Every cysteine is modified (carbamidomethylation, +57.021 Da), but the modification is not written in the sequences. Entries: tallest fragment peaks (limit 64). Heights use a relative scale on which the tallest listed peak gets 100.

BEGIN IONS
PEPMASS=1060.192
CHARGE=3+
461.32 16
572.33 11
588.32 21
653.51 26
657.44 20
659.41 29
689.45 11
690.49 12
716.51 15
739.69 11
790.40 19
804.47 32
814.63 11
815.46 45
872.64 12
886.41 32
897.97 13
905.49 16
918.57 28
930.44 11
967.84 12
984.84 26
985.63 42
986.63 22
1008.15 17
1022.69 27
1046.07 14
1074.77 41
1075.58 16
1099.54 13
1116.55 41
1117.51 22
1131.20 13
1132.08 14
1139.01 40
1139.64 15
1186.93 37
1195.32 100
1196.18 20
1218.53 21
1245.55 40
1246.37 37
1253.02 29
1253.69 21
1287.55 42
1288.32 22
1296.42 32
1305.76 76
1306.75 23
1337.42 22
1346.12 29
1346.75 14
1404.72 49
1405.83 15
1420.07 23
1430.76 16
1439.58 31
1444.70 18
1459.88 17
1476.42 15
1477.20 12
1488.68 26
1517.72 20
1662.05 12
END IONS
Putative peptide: INNFSVDLKPNQYQIVSYHNDTPGMVGK
ID confidence: 0.99
Modified residues: none
Elemental formula: C141H216N38O44S
Intensity explained: 52%
Cleavages seen: 16 of 27
Protein match: D-3-phosphoglycerate dehydrogenase (serA, A0A0H3KDB7)
Position in protein: 445-472
Taxon: Staphylococcus aureus
Precursor neutral mass: 3177.554 Da
Peak identities: [(461.32, "a4"), (588.32, "y6"), (653.51, "y12^2"), (657.44, "b6-H2O"), (689.45, "y7"), (790.40, "b7"), (804.47, "y8"), (814.63, "y15-H2O^2"), (918.57, "y9"), (984.84, "y26^3"), (1022.69, "y27^3"), (1074.77, "y19^2"), (1131.20, "b19^2"), (1139.01, "y20^2"), (1195.32, "y21^2"), (1218.53, "y11"), (1245.55, "b21^2"), (1253.02, "y22^2"), (1296.42, "b22^2"), (1305.76, "y12"), (1306.75, "y12 iso1"), (1346.12, "y24^2"), (1404.72, "y13"), (1405.83, "y13 iso1"), (1476.42, "y26^2"), (1488.68, "b26^2"), (1517.72, "y14"), (1662.05, "b14")]

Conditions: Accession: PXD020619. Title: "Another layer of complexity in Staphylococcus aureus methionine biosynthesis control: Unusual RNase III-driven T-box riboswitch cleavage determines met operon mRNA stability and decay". The sample was prepared from Staphylococcus aureus subsp. aureus str. Newman. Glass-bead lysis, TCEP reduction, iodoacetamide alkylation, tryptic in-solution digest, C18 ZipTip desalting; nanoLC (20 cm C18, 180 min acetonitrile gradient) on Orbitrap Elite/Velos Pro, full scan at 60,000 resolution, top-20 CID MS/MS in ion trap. Sample conditions: strain: Newman; material: cells; medium: chemically defined medium without methionine; treatment: methionine addition after methionine deprivation; dose: 10 mM methionine. Cleaved with trypsin. MS2 resolution: low (0.5 m/z tolerance).